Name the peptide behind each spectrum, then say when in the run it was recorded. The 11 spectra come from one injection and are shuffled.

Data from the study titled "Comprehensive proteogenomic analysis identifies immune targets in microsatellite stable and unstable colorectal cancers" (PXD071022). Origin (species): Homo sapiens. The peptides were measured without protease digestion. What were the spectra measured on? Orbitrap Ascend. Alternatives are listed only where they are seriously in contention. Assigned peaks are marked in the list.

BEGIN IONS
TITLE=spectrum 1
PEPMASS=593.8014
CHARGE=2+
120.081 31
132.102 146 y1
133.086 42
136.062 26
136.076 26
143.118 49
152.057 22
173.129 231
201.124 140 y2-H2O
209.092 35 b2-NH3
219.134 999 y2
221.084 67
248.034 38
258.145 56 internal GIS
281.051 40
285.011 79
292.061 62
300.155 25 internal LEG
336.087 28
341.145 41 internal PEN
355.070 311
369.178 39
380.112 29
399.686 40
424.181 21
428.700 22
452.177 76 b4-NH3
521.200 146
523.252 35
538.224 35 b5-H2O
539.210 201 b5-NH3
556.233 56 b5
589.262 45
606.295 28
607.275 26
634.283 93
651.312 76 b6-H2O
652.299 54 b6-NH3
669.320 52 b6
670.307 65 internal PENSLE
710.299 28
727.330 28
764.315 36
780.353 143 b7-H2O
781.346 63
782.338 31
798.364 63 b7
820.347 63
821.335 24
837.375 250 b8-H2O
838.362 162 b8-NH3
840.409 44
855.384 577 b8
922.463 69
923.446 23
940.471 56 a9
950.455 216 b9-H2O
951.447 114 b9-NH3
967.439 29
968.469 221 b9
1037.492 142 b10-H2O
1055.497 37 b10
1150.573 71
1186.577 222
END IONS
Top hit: QPENSLEGISL, probability 0.99
Eluted at 90.1 min

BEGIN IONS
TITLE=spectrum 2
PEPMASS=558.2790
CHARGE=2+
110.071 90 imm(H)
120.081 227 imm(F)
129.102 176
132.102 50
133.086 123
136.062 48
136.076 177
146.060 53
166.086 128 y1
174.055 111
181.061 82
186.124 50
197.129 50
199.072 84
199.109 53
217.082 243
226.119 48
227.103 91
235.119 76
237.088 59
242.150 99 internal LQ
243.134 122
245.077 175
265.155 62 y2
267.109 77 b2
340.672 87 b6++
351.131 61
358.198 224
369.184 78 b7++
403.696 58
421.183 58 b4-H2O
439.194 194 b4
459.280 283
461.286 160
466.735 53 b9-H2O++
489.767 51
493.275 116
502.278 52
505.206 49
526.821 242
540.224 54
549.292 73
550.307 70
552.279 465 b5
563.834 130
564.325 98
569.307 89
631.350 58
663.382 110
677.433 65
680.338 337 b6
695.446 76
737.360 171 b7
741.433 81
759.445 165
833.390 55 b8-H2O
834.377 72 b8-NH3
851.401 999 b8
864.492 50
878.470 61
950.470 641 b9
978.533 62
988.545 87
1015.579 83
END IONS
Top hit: HETALQGNVF, probability 0.99
Eluted at 63.8 min

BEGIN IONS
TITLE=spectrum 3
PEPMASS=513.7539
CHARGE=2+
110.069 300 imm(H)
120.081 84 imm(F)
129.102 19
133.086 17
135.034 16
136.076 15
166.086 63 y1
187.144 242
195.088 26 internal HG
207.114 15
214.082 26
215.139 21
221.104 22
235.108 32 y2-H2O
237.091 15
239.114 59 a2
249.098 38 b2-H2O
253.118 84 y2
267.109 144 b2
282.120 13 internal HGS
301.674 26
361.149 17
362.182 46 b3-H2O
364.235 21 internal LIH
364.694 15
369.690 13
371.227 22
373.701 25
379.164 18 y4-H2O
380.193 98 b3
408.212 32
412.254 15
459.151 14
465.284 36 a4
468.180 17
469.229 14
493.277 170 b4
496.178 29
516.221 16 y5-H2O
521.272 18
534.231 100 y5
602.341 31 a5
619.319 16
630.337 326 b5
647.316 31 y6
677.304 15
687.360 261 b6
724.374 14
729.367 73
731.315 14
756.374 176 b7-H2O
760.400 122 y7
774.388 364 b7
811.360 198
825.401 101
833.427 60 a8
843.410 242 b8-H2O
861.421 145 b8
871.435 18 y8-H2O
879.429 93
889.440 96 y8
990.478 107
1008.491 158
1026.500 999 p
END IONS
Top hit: HELIHGSSF, probability 0.99
Eluted at 46.1 min

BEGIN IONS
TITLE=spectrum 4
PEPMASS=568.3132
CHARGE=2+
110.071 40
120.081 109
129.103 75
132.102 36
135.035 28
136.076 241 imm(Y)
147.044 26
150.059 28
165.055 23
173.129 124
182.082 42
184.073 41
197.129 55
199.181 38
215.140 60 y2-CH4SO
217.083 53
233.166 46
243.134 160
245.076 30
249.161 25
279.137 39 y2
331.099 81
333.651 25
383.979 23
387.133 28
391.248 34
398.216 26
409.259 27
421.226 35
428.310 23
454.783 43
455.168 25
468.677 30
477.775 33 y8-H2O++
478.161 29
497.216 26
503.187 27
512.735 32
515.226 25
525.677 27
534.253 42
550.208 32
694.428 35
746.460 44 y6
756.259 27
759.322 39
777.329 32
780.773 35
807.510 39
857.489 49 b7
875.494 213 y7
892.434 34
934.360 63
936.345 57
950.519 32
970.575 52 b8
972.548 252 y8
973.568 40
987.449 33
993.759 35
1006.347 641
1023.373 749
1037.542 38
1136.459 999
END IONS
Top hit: YPEVRIVLM[+15.9949], probability 0.95
Eluted at 81.6 min

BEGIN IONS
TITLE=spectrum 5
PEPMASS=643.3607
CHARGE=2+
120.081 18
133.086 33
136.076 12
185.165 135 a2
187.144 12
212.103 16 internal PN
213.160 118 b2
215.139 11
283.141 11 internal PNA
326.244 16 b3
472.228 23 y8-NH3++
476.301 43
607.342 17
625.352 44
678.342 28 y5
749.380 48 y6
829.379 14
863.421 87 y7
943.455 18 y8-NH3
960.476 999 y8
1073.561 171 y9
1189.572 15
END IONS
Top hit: VLLPNAMRMQL, probability 0.99
Eluted at 101.8 min

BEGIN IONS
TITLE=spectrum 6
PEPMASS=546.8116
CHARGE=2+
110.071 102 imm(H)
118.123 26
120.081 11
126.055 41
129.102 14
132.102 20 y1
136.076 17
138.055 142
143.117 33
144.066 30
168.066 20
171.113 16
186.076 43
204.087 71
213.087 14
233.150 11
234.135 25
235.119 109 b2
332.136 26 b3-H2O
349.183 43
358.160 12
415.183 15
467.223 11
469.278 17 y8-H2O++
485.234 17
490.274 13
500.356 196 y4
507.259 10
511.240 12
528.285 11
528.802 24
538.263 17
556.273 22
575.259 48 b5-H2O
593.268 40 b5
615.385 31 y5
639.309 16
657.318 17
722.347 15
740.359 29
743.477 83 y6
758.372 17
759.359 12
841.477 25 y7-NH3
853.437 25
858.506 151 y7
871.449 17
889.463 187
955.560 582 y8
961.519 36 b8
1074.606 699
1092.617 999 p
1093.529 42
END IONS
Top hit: HPDKDVRLL, probability 0.99
Eluted at 39.1 min

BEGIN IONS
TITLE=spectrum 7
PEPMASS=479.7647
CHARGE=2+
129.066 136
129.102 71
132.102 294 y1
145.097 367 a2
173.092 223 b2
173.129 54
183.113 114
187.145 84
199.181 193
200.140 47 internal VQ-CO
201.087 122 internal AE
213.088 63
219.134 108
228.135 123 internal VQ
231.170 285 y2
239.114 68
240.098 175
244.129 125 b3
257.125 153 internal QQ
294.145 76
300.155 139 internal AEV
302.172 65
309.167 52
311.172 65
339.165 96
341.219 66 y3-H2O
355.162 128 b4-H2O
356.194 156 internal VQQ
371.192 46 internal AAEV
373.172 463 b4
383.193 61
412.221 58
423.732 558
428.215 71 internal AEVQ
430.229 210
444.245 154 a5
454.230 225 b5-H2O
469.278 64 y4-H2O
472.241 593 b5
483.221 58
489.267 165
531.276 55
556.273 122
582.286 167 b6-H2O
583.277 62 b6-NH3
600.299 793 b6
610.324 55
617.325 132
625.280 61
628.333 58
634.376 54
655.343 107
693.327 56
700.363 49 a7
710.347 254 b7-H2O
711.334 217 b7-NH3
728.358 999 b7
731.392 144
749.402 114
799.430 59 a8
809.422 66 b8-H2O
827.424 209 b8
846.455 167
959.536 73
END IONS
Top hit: TAAEVQQVL, probability 0.99
Probable co-eluting peptide: IPDSSKISL [z=2] - y2 at 219.134; b6 at 628.333; y6 at 634.376; y7 at 749.402; y8 at 846.455
Eluted at 62.6 min

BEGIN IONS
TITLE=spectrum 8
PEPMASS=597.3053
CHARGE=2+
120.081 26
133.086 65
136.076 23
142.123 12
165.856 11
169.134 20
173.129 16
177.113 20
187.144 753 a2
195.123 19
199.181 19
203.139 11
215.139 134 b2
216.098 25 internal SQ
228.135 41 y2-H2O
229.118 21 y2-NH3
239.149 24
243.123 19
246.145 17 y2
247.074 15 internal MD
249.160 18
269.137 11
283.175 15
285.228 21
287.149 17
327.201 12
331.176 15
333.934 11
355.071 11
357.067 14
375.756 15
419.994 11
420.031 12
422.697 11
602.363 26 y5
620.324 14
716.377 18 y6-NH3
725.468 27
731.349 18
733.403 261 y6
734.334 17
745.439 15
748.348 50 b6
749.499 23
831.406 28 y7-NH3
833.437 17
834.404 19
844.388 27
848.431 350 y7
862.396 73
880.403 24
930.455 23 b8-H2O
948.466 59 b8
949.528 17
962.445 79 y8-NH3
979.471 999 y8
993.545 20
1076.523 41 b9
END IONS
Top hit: TLMDMRLSQV, probability 0.99
Eluted at 88.7 min

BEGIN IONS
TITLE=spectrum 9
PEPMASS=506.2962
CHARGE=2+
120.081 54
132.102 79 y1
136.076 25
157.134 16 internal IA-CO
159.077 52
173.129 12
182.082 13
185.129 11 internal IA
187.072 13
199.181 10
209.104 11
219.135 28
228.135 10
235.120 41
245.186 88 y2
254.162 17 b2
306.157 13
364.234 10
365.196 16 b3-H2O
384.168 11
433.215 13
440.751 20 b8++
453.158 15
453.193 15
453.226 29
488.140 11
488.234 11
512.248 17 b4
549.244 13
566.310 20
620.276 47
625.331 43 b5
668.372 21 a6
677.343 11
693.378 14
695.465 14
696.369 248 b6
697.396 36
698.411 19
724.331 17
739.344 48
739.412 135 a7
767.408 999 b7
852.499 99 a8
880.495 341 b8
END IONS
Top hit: RPEEIAALL, probability 0.99
Eluted at 87.4 min

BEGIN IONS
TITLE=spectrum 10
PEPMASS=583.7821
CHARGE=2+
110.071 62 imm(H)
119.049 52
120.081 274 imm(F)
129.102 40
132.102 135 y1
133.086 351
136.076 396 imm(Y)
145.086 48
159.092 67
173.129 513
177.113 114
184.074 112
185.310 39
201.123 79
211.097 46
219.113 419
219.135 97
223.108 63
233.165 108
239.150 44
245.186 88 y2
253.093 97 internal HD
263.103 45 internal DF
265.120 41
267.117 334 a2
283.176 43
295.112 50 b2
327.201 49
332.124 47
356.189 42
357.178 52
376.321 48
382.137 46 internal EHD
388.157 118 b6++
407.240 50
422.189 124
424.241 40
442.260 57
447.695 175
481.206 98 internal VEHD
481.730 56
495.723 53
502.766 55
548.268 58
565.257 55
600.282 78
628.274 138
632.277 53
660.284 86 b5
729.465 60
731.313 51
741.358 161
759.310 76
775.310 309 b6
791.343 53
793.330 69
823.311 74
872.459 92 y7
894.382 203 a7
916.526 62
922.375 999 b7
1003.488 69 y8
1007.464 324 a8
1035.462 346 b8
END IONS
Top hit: YMVEHDFIL, probability 0.99
Eluted at 98.5 min

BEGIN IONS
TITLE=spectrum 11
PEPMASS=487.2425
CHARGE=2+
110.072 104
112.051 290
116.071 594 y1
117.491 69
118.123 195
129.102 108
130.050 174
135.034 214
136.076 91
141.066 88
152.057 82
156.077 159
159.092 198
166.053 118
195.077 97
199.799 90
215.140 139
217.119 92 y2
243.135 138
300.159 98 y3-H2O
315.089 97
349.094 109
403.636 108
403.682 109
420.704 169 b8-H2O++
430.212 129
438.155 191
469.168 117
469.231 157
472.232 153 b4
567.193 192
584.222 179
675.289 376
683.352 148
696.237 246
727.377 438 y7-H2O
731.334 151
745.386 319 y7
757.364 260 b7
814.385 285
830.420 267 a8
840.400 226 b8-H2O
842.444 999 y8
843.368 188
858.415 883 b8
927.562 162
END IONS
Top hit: MPSRPSTTP, probability 0.98
Eluted at 30.3 min